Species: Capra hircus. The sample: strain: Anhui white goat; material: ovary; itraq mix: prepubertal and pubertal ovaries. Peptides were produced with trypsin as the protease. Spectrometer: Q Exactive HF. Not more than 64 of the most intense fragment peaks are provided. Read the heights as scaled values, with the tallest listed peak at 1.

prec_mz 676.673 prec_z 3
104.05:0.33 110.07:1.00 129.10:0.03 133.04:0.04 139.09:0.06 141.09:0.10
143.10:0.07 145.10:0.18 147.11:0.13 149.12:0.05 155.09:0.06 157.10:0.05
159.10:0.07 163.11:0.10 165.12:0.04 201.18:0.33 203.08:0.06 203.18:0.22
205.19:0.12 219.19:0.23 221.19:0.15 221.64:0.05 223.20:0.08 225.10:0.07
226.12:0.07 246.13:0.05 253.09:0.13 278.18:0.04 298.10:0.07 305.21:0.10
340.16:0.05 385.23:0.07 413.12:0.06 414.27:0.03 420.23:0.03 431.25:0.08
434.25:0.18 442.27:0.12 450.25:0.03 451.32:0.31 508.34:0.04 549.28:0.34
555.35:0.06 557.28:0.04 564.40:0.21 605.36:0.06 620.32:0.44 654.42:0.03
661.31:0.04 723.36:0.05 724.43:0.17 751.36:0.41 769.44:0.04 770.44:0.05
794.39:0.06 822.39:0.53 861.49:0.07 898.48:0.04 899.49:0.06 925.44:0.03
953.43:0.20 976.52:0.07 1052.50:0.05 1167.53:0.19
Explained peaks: 104.05: immonium M; 110.07: immonium H; 133.04: immonium C(cam); 203.08: internal AM; 225.10: internal DH-CO; 253.09: internal DH; 413.12: internal DHC(cam); 431.25: y4++; 434.25: b1; 451.32: y1; 549.28: b2; 564.40: y2; 620.32: b3; 723.36: a4; 724.43: y3; 751.36: b4; 794.39: a5; 822.39: b5; 861.49: y4; 925.44: a6; 953.43: b6; 976.52: y5; 1052.50: b7; 1167.53: b8
Plausible peptides:
1. (itraq8)-EDAMAMVDHC(cam)LK(itraq8)	0.99
Modified residues: an iTRAQ 8-plex tag on the N-terminus, carbamidomethylation on C10 and an iTRAQ 8-plex tag on K12; Elemental formula: C71[13C]14H142N22[15N]2O26S3; Calculated monoisotopic mass: 2027.0100 Da; Matched intensity: 61%; Bonds covered: 11 of 11; From protein: Matrin-3 (MATR3, A0A8C2PFC6); Location: 591-602; Neutral mass: 2026.997 Da; Order not shown by the fragments: none